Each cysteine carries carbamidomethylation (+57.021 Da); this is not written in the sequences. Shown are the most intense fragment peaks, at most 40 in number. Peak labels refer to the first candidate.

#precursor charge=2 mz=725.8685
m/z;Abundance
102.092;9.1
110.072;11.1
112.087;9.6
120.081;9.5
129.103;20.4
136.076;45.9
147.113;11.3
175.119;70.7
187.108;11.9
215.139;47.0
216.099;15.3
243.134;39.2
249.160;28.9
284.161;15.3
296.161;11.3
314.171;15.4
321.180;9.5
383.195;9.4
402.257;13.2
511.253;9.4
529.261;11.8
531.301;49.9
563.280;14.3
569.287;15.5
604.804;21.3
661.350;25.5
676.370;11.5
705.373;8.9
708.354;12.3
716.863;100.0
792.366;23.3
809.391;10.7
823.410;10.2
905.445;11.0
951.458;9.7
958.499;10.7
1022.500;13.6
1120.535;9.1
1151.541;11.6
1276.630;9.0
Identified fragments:
- immonium R-NH3, 112.087
- immonium Y, 136.076
- y1, 175.119
- a2, 215.139
- int(SQ), 216.099
- b2, 243.134
- b3-H2O, 296.161
- b3, 314.171
- b4-H2O, 383.195
- y3, 402.257
- b5-H2O, 511.253
- b5, 529.261
- y4, 531.301
- y9++, 569.287
- y10++, 604.804
- y11++, 661.350
- precursor-H2O++, 716.863
- y6-NH3, 792.366
- y6, 809.391
- y7-NH3, 905.445
- b11, 1276.630
Likeliest peptide: ELASQIYDEARR - confident
Modified residues: none | Molecular formula: C61H99N19O22 | Calculated mass: 1449.7212 Da | Precursor error: +0.9 ppm | Explained intensity: 70% | Backbone bonds with an ion: 8 of 11 | Organism: Ectocarpus siliculosus | Neutral mass: 1449.722 Da | Order taken from the database: S4-Q5, Y7-D8, A10-R11
Another precursor seems to contribute: STIEAQM(+15.99)LSDVSR [z=2] - y5 563.280, y8 951.458, y9 1022.500, y10 1151.541

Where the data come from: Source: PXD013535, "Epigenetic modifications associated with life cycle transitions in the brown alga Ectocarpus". Sample organism: Ectocarpus siliculosus. Protein digestion was performed with trypsin. Tandem mass spectra were obtained on Q Exactive HF-X by means of HCD fragmentation.